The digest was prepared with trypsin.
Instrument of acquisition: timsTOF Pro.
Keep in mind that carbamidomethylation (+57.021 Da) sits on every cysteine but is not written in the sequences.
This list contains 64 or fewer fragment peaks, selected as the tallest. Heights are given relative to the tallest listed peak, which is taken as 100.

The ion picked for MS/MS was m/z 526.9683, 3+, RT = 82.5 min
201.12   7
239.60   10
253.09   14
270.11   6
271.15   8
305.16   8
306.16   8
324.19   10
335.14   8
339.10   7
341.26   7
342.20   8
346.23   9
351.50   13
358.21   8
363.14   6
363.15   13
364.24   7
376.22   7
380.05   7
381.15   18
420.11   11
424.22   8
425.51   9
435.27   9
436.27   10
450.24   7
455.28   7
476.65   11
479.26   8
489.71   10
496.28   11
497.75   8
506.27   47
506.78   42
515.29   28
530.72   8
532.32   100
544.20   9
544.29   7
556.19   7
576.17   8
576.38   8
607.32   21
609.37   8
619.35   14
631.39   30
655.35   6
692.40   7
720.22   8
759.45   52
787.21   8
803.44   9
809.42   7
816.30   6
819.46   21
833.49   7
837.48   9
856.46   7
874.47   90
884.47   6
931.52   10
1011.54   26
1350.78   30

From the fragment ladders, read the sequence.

With a charge of 3+, the precursor at m/z 526.9683 amounts to 1577.883 Da as a neutral molecule.

y series read C-terminus first; origin at water plus a proton (19.018):
y 435.27: +416.25 = a stretch of undetermined residues
y 532.32: +97.05 = P
y 631.39: +99.07 = V
y 759.45: +128.06 = Q
y 874.47: +115.02 = D
y 1011.54: +137.07 = H
y 1350.78: +339.24 = a stretch of undetermined residues
Beyond the last y ion, up to the whole peptide (MH+): 228.11 = possibly D + L/I, or E + V, or M + P (order not shown)

b ladder from the N-terminus, baseline proton = 1.007:
b 342.20: +341.19 = a stretch of undetermined residues
b 455.28: +113.08 = L/I

b 342.20 plus y 1350.78 differs from the neutral mass plus two protons by 113.08 = L/I
b 455.28 plus y 1011.54 differs from the neutral mass plus two protons by 113.08 = L/I

Sequence with mass gaps: <gap 228.11>LLLHDQVP<gap 416.25>. Mass does not tell L from I, so L stands for either.

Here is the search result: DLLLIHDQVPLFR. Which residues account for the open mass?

DL accounts for the 228.11 gap (calc. 228.111).
LFR accounts for the 416.25 gap (calc. 416.254).
The peptide's calculated mass is 1577.893 Da.

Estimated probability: 99%
Assignments:
201.12,a2
253.09,int. HD
324.19,b3-H2O
342.20,b3
358.21,int. PLF
381.15,int. HDQ
435.27,y3
455.28,b4
479.26,int. LIHD
497.75,y8-NH3++
506.27,y8++
515.29,y4-NH3
532.32,y4
619.35,y10++
631.39,y5
759.45,y6
856.46,y7-H2O
874.47,y7
1011.54,y8
1350.78,y11